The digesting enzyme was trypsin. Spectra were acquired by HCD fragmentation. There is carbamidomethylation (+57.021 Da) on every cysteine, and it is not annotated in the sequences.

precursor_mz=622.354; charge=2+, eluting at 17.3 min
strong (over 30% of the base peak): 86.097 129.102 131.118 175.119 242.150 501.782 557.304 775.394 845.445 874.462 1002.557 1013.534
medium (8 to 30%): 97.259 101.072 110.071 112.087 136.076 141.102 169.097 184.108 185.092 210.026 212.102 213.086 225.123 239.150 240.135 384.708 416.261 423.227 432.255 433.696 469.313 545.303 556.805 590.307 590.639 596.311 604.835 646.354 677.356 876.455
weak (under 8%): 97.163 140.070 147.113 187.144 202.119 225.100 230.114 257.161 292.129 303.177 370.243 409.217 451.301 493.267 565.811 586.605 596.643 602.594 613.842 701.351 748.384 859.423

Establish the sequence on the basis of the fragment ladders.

Given a precursor m/z of 622.354 and a charge of 2+, the neutral mass equals 1242.693 Da.

y series from the C-terminal end, starting value H2O + H+ (19.018):
y1 175.119: +156.101 = R
y2 303.177: +128.058 = Q
y3 416.261: +113.084 = L/I
y4 545.303: +129.042 = E
y5 646.354: +101.051 = T
y6 775.394: +129.040 = E
y7 874.462: +99.068 = V
y8 1002.557: +128.095 = K
Between the last y ion and the whole peptide (MH+): 241.14 = a gap, perhaps L/I + Q

b series from the N-terminal end, starting value H+ (1.007):
b2 242.150: +241.143 = a gap, perhaps L/I + Q
b3 370.243: +128.093 = K
b4 469.313: +99.070 = V

That gives <241.143>KVETELQR; these steps do not settle the rest. I and L are not distinguished.

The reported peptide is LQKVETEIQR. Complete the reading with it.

241.143 Da is LQ, whose residues add up to 241.143.
The whole peptide comes to 1242.693 Da, against 1242.693 measured.

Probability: 99%
Annotated peaks:
ion	m/z
Imm-L/I	86.097
Imm-Q	101.072
Imm-R-NH3	112.087
y1	175.119
b2-NH3	225.123
b2	242.150
int(QK)	257.161
y2	303.177
b3	370.243
y3	416.261
b4-H2O	451.301
b4	469.313
y8-NH3++	493.267
y8++	501.782
y4	545.303
y9-H2O++	556.805
y9-NH3++	557.304
y9++	565.811
parent-NH3++	613.842
y5	646.354
y6	775.394
y7	874.462
y8	1002.557